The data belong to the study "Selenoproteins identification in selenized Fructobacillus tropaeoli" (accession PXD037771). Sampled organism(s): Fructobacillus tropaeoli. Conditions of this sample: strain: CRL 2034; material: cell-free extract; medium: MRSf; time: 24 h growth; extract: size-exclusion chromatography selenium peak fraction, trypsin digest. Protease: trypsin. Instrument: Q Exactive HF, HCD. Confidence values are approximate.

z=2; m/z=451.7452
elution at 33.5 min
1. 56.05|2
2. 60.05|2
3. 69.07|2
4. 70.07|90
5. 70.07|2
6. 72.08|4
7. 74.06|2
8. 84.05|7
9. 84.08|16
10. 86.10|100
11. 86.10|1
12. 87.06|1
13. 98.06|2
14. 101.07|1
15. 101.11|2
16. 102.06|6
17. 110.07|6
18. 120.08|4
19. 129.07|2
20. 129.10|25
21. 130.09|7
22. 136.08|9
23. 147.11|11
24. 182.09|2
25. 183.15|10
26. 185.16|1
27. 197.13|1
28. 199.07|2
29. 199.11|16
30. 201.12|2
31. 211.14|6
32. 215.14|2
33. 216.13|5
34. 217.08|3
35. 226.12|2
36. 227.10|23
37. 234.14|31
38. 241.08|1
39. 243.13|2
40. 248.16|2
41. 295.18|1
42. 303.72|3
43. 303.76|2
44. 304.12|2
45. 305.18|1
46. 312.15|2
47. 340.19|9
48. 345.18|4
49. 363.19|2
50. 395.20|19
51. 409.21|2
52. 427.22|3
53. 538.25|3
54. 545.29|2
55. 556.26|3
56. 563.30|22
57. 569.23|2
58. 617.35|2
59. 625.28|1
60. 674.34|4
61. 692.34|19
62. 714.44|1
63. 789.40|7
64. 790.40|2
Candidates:
1) LPELSESK: 98%
Modified residues: none | Calculated monoisotopic mass: 901.4757 Da | Explained intensity: 87% | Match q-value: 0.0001
Annotation: 60.05 is imm S, 70.07 is imm P, 84.05 is imm E-H2O, 84.08 is imm K-NH3, 86.10 is imm L/I, 101.11 is imm K, 102.06 is imm E, 129.10 is y1-H2O, 130.09 is y1-NH3, 147.11 is y1, 183.15 is a2, 199.07 is internal-SE-H2O, 199.11 is internal-PE-CO, 201.12 is internal-LS, 211.14 is b2, 215.14 is internal-EL-CO, 216.13 is y2-H2O, 217.08 is internal-SE, 227.10 is internal-PE, 234.14 is y2, 243.13 is internal-EL, 304.12 is internal-SES, 340.19 is b3, 345.18 is y3-H2O, 363.19 is y3, 395.20 is y7 2+, 427.22 is internal-PELS, 545.29 is y5-H2O, 556.26 is internal-PELSE, 563.30 is y5, 674.34 is y6-H2O, 692.34 is y6, 789.40 is y7